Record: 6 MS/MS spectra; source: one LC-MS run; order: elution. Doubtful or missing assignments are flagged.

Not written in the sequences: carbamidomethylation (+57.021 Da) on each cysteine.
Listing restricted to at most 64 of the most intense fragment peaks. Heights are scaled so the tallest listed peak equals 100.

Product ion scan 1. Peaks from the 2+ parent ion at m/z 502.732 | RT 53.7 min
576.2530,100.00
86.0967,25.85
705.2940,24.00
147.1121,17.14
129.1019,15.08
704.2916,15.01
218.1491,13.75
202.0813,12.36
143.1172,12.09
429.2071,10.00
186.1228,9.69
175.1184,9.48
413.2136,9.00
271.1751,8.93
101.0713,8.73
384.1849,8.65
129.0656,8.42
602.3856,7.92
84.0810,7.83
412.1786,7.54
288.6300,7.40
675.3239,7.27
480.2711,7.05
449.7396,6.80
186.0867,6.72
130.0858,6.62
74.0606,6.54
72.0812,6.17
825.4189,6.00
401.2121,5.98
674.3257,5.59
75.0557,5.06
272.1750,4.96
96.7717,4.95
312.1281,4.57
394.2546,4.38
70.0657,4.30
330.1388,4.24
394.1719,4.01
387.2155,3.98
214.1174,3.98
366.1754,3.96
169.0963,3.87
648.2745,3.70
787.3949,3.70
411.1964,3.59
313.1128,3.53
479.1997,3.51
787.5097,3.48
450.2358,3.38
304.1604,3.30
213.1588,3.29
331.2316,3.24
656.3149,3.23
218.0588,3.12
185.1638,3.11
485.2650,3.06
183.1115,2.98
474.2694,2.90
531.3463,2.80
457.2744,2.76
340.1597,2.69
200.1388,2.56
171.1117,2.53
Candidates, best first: unidentified

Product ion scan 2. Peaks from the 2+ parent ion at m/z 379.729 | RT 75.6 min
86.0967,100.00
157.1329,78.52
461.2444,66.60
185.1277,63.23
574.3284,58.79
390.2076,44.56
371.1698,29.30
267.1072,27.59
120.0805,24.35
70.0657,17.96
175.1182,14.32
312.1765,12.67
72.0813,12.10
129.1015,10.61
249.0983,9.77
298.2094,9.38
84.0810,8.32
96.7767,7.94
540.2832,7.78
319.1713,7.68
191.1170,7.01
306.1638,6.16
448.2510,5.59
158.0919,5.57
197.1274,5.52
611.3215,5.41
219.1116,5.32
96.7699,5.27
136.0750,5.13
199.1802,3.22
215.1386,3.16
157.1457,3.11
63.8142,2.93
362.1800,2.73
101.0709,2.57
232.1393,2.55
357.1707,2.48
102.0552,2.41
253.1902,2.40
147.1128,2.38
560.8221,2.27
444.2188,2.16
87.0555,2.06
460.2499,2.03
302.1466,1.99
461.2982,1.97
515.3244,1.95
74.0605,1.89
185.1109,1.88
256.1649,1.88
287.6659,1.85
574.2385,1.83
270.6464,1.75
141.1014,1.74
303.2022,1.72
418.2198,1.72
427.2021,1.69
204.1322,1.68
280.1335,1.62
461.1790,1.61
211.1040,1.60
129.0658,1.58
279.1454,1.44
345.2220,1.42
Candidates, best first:
- ALLAASGR (confidence 0.95)
Theoretical neutral mass: 757.4446 Da | Cleavages seen: 6 of 7
Assigned peaks: 86.0967 Imm-L/I; 157.1329 a2; 461.2444 y5; 185.1277 b2; 574.3284 y6; 390.2076 y4; 175.1182 y1; 298.2094 b3; 319.1713 y3; 158.0919 y1-NH3; 232.1393 y2; 444.2188 y5-NH3; 302.1466 y3-NH3; 256.1649 internal LAA; 287.6659 y6^2+

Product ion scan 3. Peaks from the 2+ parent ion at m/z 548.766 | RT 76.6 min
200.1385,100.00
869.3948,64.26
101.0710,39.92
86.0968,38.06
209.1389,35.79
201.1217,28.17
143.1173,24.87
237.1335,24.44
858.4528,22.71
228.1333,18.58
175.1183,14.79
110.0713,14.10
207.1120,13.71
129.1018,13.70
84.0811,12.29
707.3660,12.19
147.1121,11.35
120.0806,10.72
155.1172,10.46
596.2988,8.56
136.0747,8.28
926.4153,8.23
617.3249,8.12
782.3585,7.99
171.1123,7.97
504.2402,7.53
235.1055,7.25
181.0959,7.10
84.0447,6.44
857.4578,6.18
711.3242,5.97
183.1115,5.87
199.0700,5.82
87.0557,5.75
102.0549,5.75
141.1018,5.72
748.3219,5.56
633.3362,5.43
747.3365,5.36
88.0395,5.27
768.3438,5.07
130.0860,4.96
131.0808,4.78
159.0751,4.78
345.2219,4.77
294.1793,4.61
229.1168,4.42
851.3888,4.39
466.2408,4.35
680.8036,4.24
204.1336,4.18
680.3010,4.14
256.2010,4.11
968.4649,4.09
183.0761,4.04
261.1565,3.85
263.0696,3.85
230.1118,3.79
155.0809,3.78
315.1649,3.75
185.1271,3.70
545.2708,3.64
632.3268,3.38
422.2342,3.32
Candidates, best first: unassigned

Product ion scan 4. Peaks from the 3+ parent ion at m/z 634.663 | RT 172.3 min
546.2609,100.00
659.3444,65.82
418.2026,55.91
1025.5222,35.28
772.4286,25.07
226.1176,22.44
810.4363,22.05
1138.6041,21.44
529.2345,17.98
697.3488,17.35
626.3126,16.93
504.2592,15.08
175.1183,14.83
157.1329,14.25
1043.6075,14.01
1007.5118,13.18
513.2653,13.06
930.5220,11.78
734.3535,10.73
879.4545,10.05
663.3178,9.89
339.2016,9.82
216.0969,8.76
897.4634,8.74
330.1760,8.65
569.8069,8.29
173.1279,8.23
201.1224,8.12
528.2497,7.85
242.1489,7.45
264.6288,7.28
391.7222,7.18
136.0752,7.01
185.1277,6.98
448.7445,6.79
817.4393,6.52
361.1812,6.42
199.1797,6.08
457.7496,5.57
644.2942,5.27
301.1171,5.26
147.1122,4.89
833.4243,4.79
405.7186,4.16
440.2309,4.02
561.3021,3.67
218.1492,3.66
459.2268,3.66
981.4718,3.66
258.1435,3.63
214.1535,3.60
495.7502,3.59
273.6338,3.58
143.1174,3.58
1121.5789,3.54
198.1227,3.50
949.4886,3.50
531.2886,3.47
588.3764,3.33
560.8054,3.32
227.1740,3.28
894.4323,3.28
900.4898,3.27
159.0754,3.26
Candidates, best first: unassigned

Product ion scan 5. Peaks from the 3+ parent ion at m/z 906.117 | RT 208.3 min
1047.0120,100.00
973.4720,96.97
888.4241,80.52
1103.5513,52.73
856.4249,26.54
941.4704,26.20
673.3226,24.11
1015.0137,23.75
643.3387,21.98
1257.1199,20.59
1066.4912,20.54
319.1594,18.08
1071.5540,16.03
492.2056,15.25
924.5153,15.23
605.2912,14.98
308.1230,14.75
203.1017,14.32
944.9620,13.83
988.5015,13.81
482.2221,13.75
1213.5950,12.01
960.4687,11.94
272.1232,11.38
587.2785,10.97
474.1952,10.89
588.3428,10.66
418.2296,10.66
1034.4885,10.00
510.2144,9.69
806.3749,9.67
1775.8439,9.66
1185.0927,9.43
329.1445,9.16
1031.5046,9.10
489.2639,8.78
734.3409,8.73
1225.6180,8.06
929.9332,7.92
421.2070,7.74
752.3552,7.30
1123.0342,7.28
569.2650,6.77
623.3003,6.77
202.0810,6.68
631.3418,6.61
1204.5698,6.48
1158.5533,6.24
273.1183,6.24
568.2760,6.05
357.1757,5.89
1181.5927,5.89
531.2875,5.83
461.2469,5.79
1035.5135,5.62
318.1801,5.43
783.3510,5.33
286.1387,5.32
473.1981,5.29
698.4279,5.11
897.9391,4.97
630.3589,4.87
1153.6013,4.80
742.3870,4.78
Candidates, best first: no reliable match

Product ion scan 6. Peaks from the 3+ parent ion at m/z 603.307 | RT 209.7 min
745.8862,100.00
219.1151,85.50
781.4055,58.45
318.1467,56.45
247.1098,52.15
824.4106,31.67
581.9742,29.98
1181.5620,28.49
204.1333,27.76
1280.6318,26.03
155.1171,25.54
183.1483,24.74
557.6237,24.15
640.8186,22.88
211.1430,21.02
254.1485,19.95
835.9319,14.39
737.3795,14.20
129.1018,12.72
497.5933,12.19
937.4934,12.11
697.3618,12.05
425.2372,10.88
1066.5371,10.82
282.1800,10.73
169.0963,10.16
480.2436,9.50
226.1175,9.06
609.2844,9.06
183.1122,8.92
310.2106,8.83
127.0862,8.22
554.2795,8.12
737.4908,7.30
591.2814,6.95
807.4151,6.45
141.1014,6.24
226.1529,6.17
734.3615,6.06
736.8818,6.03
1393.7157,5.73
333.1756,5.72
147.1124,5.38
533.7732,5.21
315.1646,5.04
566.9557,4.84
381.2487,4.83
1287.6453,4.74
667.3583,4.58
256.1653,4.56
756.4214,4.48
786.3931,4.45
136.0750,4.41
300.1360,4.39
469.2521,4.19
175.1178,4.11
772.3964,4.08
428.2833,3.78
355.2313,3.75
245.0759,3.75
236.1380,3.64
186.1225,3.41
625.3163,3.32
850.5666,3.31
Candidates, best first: not identified

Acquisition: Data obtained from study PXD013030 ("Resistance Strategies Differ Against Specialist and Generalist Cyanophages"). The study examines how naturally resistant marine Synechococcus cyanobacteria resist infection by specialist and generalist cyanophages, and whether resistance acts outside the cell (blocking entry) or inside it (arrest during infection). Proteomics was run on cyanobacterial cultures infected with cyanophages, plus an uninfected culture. Sample details: organism: Synechococcus; treatment: cyanophage infection. Proteolysis: trypsin. These are HCD spectra acquired on Q Exactive.